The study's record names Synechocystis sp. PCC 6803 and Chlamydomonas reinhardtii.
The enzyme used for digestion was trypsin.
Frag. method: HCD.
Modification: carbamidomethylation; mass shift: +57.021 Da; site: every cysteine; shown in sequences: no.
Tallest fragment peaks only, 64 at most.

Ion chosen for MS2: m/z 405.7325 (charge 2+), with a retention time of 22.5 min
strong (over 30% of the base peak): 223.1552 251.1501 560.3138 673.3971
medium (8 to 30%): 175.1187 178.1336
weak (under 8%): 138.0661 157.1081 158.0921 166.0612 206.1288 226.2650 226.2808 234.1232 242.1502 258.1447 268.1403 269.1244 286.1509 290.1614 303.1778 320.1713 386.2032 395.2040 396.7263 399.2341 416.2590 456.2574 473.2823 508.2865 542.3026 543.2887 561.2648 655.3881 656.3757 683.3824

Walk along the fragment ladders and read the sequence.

Charge 2+ and m/z 405.7325 put the neutral mass of the precursor at 809.450 Da.

y fragments, read from the C-terminus, starting with one water and one proton (19.018):
y1 175.1187: +156.1009 = R
y2 303.1778: +128.0591 = Q
y3 416.2590: +113.0812 = L/I
y4 473.2823: +57.0233 = G
y5 560.3138: +87.0315 = S
y6 673.3971: +113.0833 = L/I
From the final y ion to the whole peptide (MH+): 137.06 = H

b ions: N-terminus first, starting mass one proton (1.007):
b2 251.1501: +250.1428 = possibly H + L/I
b4 395.2040: +144.0539 = possibly G + S
b5 508.2865: +113.0825 = L/I
MH+ minus water minus the last b ion: 284.16 = possibly Q + R

Spectrum assigned to HLSGLQR (calc. 809.451 Da). The steps do not tell L from I, so the letters chosen there are not shown by the ladders.

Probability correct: 0.99
Fragment ions: y1-H2O (157.1081); y1-NH3 (158.0921); y1 (175.1187); a2 (223.1552); LQ internal (242.1502); b2 (251.1501); LSG internal (258.1447); y2-NH3 (286.1509); y2 (303.1778); b3-H2O (320.1713); SGLQ internal (386.2032); b4 (395.2040); p-H2O^2+ (396.7263); y3-NH3 (399.2341); y3 (416.2590); y4-NH3 (456.2574); y4 (473.2823); b5 (508.2865); y5-H2O (542.3026); y5-NH3 (543.2887); y5 (560.3138); y6-H2O (655.3881); y6-NH3 (656.3757); y6 (673.3971)